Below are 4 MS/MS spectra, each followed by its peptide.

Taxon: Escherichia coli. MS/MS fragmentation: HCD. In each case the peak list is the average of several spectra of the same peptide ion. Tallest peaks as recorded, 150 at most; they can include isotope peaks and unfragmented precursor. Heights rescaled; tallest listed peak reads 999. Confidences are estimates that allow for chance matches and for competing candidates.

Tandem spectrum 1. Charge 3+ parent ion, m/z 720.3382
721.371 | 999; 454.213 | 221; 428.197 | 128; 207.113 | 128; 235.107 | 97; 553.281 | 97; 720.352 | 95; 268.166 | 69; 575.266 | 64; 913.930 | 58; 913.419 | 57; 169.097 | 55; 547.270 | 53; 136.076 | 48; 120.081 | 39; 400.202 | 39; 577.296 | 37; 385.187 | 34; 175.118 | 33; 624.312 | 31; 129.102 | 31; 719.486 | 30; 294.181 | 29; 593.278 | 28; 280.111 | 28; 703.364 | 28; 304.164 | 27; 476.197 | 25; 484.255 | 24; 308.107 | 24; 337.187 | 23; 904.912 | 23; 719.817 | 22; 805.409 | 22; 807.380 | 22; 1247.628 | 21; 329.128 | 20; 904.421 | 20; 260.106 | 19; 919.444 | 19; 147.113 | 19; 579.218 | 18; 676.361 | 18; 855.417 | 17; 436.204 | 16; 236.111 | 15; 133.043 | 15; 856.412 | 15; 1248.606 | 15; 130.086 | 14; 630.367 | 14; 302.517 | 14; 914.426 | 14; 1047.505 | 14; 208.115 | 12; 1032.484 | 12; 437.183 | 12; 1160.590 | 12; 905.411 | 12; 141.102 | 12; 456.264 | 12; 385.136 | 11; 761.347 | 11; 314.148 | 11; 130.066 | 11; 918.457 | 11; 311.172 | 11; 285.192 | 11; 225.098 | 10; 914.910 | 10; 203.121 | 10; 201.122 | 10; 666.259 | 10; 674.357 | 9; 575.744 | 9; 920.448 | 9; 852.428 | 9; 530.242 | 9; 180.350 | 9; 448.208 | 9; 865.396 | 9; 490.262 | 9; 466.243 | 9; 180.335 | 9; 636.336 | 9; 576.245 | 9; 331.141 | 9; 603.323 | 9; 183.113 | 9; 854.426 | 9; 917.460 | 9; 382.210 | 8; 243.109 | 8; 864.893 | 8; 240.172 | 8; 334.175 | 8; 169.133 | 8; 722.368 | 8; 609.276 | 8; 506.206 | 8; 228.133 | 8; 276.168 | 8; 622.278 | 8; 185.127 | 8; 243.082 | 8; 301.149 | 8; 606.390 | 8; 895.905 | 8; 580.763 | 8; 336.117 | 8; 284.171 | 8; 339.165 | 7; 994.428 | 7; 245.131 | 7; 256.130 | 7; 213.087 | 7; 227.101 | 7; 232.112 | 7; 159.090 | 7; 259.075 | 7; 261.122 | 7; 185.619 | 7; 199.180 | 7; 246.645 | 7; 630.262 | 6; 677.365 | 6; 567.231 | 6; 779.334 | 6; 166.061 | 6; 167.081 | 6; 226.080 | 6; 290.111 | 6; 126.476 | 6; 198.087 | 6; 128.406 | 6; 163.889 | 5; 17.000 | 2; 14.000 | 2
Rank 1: SFVPN(deam)GDGHSIQNEVSSVER
Posterior probability: 0.99
Peak assignments: 120.081 (immonium F); 175.118 (y1); 207.113 (a2); 208.115 (a2+i); 235.107 (b2); 236.111 (b2+i); 304.164 (y2); 334.175 (b3); 385.136 (PN(deam)GD internal); 466.243 (HSIQ internal); 490.262 (y4); 577.296 (y5); 579.218 (PN(deam)GDGH internal); 609.276 (y17^3); 624.312 (y11^2); 676.361 (y6); 677.365 (y6+i); 805.409 (y7); 807.380 (y15^2); 864.893 (y16^2); 865.396 (y16^2+i); 904.421 (y17-H2O^2); 904.912 (y17-H2O^2+i); 905.411 (y17-H2O^2+2i); 913.419 (y17^2); 913.930 (y17^2+i); 914.426 (y17^2+2i); 919.444 (y8); 920.448 (y8+i); 1047.505 (y9); 1160.590 (y10); 1247.628 (y11)

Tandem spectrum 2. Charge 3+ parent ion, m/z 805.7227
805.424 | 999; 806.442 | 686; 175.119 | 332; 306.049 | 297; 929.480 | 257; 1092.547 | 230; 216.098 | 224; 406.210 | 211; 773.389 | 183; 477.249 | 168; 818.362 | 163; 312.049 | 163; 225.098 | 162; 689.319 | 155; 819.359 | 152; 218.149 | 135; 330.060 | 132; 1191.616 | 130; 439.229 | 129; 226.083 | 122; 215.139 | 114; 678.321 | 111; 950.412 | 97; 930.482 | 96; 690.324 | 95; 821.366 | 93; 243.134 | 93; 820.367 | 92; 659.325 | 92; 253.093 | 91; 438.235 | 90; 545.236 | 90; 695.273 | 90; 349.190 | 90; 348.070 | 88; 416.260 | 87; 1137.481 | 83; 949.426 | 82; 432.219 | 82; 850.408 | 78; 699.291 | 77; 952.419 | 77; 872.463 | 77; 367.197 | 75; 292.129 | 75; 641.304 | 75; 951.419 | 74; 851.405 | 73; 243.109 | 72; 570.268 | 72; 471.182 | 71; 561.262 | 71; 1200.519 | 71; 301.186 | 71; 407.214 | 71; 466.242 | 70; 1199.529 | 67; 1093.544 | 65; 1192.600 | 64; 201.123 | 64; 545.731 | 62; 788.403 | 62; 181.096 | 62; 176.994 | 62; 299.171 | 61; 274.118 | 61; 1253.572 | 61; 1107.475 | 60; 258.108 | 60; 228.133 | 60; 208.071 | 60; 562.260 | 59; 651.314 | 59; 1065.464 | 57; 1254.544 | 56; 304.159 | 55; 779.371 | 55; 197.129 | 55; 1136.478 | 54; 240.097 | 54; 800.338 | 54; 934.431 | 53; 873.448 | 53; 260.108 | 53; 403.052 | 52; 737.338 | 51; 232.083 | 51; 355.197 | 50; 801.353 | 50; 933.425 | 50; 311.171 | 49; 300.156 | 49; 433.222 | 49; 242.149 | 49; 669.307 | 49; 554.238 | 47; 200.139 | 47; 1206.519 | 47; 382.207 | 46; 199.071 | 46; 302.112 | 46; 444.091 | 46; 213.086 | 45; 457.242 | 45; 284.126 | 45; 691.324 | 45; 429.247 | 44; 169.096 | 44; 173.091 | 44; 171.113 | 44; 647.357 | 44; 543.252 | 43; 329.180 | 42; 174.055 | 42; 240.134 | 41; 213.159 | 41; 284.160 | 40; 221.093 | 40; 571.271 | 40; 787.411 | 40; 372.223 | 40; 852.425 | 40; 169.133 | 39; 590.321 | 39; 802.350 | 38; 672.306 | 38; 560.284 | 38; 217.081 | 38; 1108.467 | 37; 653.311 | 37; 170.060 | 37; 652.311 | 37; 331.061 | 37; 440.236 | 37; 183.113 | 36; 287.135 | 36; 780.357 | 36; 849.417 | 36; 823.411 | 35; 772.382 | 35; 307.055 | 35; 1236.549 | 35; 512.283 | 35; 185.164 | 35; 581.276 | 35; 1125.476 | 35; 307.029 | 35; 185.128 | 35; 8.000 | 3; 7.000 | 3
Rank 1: SHPGSNDLDTTVVYGVNQDQLR
Posterior probability: 0.90
Peak assignments: 175.119 (y1); 225.098 (b2); 416.260 (y3); 471.182 (PGSND internal); 554.238 (b11-H2O^2); 653.311 (b13-H2O^2); 695.273 (b7); 773.389 (y6); 852.425 (y15-NH3^2); 872.463 (y7); 929.480 (y8); 930.482 (y8+i); 934.431 (b18-NH3^2); 1092.547 (y9); 1093.544 (y9+i); 1107.475 (b11-H2O); 1108.467 (b11-H2O+i); 1125.476 (b11); 1191.616 (y10); 1192.600 (y10+i)

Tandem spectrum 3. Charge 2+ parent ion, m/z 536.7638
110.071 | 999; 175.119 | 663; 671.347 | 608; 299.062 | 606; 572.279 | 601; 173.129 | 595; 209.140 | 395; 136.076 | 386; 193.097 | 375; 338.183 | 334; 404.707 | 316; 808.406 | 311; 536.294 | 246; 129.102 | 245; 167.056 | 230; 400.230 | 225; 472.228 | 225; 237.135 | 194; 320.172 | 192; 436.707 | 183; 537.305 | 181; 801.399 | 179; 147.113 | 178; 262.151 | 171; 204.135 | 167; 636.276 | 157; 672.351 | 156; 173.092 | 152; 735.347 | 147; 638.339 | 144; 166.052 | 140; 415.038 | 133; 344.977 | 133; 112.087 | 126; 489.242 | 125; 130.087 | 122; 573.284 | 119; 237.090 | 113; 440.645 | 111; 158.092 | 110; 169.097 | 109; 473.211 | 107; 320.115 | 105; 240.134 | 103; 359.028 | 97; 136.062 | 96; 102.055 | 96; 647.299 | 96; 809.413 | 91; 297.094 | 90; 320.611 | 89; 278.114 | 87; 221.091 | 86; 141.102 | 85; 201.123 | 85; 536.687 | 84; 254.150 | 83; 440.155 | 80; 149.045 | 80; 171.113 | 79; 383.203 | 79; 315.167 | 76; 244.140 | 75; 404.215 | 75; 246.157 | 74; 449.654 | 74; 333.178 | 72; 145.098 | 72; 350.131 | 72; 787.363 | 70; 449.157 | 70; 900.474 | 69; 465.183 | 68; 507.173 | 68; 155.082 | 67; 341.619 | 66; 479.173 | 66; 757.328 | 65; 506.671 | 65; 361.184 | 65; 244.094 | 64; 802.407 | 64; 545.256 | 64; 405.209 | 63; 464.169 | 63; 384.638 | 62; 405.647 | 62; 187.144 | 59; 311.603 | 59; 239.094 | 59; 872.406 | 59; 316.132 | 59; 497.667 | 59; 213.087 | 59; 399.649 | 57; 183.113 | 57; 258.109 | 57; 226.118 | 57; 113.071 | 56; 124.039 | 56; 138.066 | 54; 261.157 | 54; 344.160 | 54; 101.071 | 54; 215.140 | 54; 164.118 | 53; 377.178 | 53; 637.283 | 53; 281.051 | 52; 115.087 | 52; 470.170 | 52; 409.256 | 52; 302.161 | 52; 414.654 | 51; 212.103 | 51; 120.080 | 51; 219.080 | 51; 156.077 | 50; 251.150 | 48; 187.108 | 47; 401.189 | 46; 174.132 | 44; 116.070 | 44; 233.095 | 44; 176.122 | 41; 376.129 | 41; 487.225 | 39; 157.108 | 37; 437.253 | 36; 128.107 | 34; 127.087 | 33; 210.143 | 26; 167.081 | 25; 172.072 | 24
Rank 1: SIHVM(ox)QGER
Posterior probability: 0.99
Peak assignments: 101.071 (immonium Q); 102.055 (immonium E); 110.071 (immonium H); 112.087 (immonium R-NH3); 157.108 (y1-H2O); 158.092 (y1-NH3); 173.129 (a2); 174.132 (a2+i); 175.119 (y1); 176.122 (y1+i); 183.113 (b2-H2O); 201.123 (b2); 320.172 (b3-H2O); 338.183 (b3); 344.160 (y3-NH3); 361.184 (y3); 404.707 (y7-CH4SO^2); 405.209 (y7-CH4SO^2+i); 409.256 (a4); 436.707 (y7^2); 437.253 (b4); 489.242 (y4); 572.279 (y5-CH4SO); 573.284 (y5-CH4SO+i); 636.276 (y5); 637.283 (y5+i); 671.347 (y6-CH4SO); 672.351 (y6-CH4SO+i); 735.347 (y6); 808.406 (y7-CH4SO); 809.413 (y7-CH4SO+i); 872.406 (y7)

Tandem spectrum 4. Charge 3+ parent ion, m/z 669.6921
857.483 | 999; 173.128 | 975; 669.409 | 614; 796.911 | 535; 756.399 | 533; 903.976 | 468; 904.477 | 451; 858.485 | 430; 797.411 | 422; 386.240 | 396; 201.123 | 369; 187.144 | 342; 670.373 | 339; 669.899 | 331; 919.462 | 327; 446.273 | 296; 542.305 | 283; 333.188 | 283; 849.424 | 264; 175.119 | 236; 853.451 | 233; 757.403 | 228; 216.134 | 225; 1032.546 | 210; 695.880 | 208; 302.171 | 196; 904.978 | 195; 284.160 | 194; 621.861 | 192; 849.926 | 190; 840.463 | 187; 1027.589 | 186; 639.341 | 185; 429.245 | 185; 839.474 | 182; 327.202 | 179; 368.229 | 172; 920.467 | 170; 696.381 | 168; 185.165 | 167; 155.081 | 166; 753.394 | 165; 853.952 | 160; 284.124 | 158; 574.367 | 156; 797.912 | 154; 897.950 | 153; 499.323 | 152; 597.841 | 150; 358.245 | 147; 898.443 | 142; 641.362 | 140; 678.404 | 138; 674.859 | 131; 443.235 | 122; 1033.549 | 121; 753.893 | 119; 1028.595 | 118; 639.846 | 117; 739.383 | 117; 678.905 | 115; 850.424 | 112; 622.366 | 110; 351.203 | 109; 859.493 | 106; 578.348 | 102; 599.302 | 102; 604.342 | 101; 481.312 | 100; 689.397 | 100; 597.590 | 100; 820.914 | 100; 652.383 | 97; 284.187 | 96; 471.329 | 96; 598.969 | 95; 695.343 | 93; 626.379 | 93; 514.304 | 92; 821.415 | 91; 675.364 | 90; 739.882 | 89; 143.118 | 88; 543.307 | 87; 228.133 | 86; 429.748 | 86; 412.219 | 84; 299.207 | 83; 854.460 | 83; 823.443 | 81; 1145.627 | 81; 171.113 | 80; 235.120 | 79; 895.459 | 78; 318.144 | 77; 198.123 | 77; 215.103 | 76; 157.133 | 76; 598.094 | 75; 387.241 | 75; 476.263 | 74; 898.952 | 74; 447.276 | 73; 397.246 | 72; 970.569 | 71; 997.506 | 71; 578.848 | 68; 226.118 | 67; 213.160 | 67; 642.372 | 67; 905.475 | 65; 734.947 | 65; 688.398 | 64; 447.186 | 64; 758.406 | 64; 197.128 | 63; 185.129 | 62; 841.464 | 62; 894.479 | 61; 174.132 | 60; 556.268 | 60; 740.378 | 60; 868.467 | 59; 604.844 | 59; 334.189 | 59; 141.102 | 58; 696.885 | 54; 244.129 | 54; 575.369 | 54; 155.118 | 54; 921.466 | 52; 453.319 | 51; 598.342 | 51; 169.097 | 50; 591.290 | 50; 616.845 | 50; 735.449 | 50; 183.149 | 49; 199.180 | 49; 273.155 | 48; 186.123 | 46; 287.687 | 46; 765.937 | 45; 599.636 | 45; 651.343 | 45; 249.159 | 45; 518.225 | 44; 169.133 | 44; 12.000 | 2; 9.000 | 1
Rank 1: SITLSDSAAARVNTFLANR
Posterior probability: 0.90
Peak assignments: 173.128 (a2); 174.132 (a2+i); 175.119 (y1); 201.123 (b2); 284.160 (b3-H2O); 302.171 (b3); 397.246 (b4-H2O); 616.845 (y11^2); 695.880 (y13^2); 696.381 (y13^2+i); 696.885 (y13^2+2i); 753.394 (y14^2); 753.893 (y14^2+i); 796.911 (y15^2); 797.411 (y15^2+i); 797.912 (y15^2+2i); 853.451 (y16^2); 853.952 (y16^2+i); 854.460 (y16^2+2i); 895.459 (y17-NH3^2); 903.976 (y17^2); 904.477 (y17^2+i); 904.978 (y17^2+2i); 905.475 (y17^2+3i)